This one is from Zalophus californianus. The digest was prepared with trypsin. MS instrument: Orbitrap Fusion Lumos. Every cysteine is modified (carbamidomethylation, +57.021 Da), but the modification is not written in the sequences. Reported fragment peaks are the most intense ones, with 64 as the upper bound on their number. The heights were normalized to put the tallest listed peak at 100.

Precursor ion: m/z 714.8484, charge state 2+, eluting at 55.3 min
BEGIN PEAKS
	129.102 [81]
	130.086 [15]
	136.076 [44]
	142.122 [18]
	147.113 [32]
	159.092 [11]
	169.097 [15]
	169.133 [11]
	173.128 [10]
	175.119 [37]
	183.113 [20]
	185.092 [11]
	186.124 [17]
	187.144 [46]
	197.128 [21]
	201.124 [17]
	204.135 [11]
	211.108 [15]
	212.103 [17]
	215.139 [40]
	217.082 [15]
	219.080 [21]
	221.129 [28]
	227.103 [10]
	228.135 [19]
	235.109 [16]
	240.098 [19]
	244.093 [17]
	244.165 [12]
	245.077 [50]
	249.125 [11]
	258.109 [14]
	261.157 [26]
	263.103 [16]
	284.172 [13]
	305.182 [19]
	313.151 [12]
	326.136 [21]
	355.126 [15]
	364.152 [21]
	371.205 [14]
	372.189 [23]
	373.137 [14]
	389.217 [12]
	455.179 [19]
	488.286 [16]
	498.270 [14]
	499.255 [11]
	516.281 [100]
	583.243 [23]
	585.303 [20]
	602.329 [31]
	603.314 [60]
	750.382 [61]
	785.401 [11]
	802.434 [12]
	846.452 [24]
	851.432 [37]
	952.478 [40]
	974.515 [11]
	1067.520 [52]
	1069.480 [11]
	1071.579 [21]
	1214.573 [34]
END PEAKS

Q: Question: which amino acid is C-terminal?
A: Lysine, i.e. K.

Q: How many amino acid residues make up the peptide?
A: Peptide length = 12 residues.

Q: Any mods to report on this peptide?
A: Yes, it carries cyclisation to pyroglutamate on the N-terminus.

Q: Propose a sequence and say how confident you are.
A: (-17.03)-QVDEQMLNVQNK
Posterior probability: 99%
Could also be: -

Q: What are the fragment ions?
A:
ion	m/z
y1	147.11
y2	261.16
y3	389.22
y4	488.29
y5	602.33
y7	846.45
y8	974.52
b2	211.11
b3	326.14
b4	455.18
b5	583.24
y1-H2O	129.10
y1-NH3	130.09
y3-H2O	371.21
y3-NH3	372.19
y5-NH3	585.30
a2	183.11
internal DEQ-H2O	355.13
internal DEQ	373.14